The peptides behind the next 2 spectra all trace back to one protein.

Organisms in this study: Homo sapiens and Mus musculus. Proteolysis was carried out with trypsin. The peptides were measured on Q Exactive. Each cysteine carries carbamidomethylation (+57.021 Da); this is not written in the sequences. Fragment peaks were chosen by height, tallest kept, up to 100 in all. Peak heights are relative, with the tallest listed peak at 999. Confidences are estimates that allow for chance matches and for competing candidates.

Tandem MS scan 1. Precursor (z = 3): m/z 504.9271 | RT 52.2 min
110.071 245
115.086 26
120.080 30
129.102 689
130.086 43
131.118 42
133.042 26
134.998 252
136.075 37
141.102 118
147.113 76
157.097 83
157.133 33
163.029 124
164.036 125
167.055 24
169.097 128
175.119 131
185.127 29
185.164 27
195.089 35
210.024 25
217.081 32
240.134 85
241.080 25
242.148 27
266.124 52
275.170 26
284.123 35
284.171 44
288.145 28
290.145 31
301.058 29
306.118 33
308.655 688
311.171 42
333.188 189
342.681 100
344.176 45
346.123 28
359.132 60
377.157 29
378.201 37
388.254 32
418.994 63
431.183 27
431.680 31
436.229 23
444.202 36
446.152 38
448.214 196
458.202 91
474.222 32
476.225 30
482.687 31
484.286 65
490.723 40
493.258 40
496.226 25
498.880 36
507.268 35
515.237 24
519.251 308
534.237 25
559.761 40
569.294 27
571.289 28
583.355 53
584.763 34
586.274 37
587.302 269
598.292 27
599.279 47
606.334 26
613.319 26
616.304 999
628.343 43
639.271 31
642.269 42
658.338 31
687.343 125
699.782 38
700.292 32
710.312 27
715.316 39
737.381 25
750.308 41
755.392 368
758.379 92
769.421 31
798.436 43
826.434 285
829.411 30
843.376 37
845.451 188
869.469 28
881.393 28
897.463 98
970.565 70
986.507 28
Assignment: KTDELPAAAPADSAR (firm)
Explained peaks: 141.102 is int(PA-CO) | 169.097 is int(PA) | 175.119 is y1 | 217.081 is int(TD) | 240.134 is int(PAA) | 284.123 is int(PAD) | 308.655 is y6^2 | 311.171 is int(PAAA) | 333.188 is y3 | 342.681 is b6^2 | 344.176 is y7^2 | 346.123 is int(TDE) | 378.201 is b7^2 | 431.183 is y4-NH3 | 448.214 is y4 | 474.222 is b4 | 519.251 is y5 | 569.294 is b5-H2O | 587.302 is b5 | 598.292 is y6-H2O | 599.279 is y6-NH3 | 616.304 is y6 | 687.343 is y7 | 737.381 is b7-H2O | 755.392 is b7 | 758.379 is y8 | 798.436 is a8 | 826.434 is b8 | 829.411 is y9 | 869.469 is a9 | 897.463 is b9

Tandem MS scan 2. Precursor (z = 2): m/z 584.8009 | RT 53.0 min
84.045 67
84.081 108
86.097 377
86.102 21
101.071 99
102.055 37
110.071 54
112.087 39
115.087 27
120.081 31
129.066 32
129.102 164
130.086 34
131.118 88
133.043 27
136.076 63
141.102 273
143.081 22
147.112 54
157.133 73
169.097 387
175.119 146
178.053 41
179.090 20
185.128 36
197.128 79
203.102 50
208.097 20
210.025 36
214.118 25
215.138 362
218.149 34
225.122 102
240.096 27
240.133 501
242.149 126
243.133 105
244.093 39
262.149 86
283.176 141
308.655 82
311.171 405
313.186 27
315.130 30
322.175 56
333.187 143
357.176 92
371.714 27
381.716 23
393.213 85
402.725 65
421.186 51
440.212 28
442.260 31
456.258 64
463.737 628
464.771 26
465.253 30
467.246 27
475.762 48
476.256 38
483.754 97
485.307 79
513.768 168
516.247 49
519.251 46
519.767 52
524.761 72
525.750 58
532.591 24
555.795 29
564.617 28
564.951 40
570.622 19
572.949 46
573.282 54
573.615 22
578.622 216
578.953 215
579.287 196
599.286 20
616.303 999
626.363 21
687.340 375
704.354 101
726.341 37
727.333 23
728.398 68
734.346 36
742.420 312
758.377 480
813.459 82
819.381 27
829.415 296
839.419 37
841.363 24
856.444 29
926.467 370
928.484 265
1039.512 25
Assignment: ELPAAAPADSAR (firm)
Explained peaks: 84.045 is immonium E-H2O | 86.097 is immonium L/I | 102.055 is a1 | 112.087 is immonium R-NH3 | 115.087 is int(AA-CO) | 141.102 is int(PA-CO) | 143.081 is int(AA) | 169.097 is int(PA) | 175.119 is y1 | 214.118 is int(AAA) | 215.138 is a2 | 225.122 is b2-H2O | 240.133 is int(PAA) | 243.133 is b2 | 308.655 is y6^2 | 311.171 is int(PAAA) | 322.175 is b3-H2O | 333.187 is y3 | 393.213 is b4-H2O | 463.737 is y10^2 | 519.251 is y5 | 616.303 is y6 | 687.340 is y7 | 758.377 is y8 | 829.415 is y9 | 926.467 is y10

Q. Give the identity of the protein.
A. Clustered mitochondria protein homolog (Cluh, A0A0R4J140, Mus musculus).

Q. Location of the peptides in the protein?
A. KTDELPAAAPADSAR (4-18), ELPAAAPADSAR (7-18).

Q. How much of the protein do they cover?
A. 15 of 1353 residues covered (1%).